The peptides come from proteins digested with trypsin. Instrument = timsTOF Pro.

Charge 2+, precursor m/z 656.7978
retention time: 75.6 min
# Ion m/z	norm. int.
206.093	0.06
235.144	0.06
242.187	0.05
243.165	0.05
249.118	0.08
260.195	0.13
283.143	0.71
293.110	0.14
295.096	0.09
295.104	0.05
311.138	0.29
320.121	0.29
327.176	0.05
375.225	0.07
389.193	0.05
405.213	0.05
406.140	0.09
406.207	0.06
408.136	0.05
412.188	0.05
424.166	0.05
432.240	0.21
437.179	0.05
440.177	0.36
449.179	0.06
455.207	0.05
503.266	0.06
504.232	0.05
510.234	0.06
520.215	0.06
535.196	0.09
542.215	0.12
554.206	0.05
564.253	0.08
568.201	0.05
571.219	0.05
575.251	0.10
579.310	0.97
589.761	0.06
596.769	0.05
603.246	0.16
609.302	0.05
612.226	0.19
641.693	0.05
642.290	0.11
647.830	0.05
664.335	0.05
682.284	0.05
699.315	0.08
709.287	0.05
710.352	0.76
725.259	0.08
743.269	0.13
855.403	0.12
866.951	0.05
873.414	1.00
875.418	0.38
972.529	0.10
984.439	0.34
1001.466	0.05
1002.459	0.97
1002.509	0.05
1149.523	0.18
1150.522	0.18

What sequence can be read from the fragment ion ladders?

A precursor at m/z 656.7978 with charge 2+ means a neutral mass of 1311.581 Da.

y ladder from the C-terminus, baseline water + proton = 19.018:
y2 260.195: +241.177 = perhaps K + L/I (order unknown)
y3 375.225: +115.030 = D
y4 432.240: +57.015 = G
y5 579.310: +147.070 = F
y6 710.352: +131.042 = M
y7 873.414: +163.062 = Y
y8 1002.459: +129.045 = E
y9 1149.523: +147.064 = F
Between the last y ion and the whole peptide (MH+): 163.07 = Y

We read the b series from the N-terminus, starting from a proton (1.007):
b2 311.138: +310.131 = perhaps F + Y (order unknown)
b3 440.177: +129.039 = E
b4 603.246: +163.069 = Y

Result: YFEYMFGD<241.177>, incomplete where a mass is shown.

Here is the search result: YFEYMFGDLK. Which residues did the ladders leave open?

LK accounts for the 241.177 gap (calc. 241.179).
The peptide's calculated mass is 1311.585 Da.

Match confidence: 99%
What each peak is: 260.195 is y2, 375.225 is y3, 432.240 is y4, 579.310 is y5, 710.352 is y6, 873.414 is y7, 1002.459 is y8, 1149.523 is y9, 311.138 is b2, 440.177 is b3, 603.246 is b4, 242.187 is y2-H2O, 855.403 is y7-H2O, 984.439 is y8-H2O, 283.143 is a2, 412.188 is a3, 575.251 is a4, 293.110 is internal-EY, 320.121 is internal-FGD, 571.219 is internal-FEYM, 1150.522 is y9 13C